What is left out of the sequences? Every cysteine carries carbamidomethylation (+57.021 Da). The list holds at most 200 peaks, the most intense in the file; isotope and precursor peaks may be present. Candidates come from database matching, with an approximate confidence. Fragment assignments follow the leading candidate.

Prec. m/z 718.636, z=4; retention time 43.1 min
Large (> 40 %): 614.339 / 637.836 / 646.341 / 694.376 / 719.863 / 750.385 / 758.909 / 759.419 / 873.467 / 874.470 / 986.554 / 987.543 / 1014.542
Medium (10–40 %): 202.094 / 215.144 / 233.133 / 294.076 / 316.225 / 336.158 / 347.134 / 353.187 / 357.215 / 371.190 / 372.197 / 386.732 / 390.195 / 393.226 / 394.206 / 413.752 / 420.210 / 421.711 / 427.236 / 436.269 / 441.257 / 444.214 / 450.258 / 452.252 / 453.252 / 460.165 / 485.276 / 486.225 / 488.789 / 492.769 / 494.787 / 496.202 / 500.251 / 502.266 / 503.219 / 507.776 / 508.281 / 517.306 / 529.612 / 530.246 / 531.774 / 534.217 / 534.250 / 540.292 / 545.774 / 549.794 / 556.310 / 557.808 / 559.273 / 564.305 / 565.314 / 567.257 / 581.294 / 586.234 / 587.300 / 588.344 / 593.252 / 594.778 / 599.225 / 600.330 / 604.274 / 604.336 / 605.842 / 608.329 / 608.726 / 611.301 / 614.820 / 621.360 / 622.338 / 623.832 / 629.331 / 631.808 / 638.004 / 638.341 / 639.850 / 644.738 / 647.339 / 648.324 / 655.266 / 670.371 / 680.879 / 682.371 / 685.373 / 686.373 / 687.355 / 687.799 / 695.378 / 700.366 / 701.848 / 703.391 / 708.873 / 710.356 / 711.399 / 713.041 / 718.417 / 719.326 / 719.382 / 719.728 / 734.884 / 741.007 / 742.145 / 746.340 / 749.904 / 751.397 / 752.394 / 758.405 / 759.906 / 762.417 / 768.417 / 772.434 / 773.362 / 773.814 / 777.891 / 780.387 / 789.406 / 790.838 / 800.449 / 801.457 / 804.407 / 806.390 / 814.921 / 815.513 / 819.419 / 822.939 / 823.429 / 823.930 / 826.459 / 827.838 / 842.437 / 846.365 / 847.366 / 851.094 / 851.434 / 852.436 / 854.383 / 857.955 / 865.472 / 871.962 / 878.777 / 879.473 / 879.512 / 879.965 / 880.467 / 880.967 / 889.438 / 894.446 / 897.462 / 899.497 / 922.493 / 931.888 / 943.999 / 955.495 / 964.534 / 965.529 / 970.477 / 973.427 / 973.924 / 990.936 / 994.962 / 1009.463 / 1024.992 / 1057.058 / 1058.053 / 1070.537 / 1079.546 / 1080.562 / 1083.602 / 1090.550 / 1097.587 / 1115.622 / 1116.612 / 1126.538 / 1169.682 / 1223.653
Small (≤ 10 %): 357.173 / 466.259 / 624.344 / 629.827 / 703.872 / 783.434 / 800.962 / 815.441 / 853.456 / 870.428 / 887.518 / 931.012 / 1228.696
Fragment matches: internal IKD 357.215, internal IQE 371.190, b8-H2O++ 441.257, b8++ 450.258, y8-NH3++ 485.276, internal PYIQ 502.266, b9++ 507.776, b9++ 13C 508.281, y4 517.306, b10++ 556.310, y9++ 557.808, b5 600.330, y10-NH3++ 605.842, y10++ 614.339, b16+++ 629.331, b11++ 637.836, b11++ 13C 638.341, y5 646.341, y5 13C 647.339, y11-NH3++ 670.371, b12-H2O++ 685.373, b6 687.355, b12++ 694.376, b13-NH3++ 749.904, b13++ 758.405, b7-NH3 783.434, b7 800.449, b14++ 822.939, y14-H2O++ 871.962, y7 873.467, y7 13C 874.470, b15++ 879.473, y8 986.554, b9 1014.542, b18++ 1057.058, y9-NH3 1097.587
Peptide: KIKDDSLVDPYIQELQLNLEQIEK
Estimated probability: 99%
Modified residues: none
Monoisotopic mass: 2870.5277 Da
Explained intensity: 26%
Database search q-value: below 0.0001
Residues the ladder does not order: K1-D5, Q21-K24

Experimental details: The sample derives from Flavobacterium sp. F52. The sample: strain: DSM2064 (UW101); material: whole cells; medium: minimal A medium with xyloglucan. Protease: trypsin. These spectra were measured on Orbitrap Fusion.